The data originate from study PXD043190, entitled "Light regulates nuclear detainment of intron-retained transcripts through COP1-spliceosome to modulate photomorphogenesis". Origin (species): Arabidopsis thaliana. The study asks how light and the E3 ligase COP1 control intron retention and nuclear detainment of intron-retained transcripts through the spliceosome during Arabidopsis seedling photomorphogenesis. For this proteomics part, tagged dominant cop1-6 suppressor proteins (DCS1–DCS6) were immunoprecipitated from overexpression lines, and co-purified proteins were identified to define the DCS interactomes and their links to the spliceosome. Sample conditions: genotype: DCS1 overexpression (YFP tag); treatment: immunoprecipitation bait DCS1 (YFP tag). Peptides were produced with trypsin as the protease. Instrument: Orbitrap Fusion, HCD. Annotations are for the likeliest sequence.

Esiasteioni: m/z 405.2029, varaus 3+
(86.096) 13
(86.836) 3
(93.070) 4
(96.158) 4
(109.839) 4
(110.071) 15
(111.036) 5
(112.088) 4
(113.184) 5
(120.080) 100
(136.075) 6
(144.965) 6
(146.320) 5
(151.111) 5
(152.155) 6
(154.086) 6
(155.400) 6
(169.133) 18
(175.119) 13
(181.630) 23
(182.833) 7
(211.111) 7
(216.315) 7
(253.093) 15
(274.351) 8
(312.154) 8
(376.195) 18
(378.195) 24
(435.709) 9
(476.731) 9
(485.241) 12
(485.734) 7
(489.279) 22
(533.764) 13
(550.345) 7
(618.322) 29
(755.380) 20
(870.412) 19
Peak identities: 175.119: y1+; 376.195: y3+; 489.279: y4+; 618.322: y5+; 755.380: y6+; 378.195: y6++; 870.412: y7+; 435.709: y7++; 485.241: y8++; 533.764: y9++; 476.731: b8++; 253.093: internal DH; 312.154: internal PVD; 86.096: imm. L/I; 110.071: imm. H; 112.088: imm. R-NH3; 120.080: imm. F
ID: FPVDHEINSR
Probability: 99%
Calculated monoisotopic mass: 1212.5887 Da | Error: -1.5 ppm | Backbone bonds with an ion: 9 of 9 | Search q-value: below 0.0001 | Neutral mass: 1212.587 Da | Residues the ladder does not order: none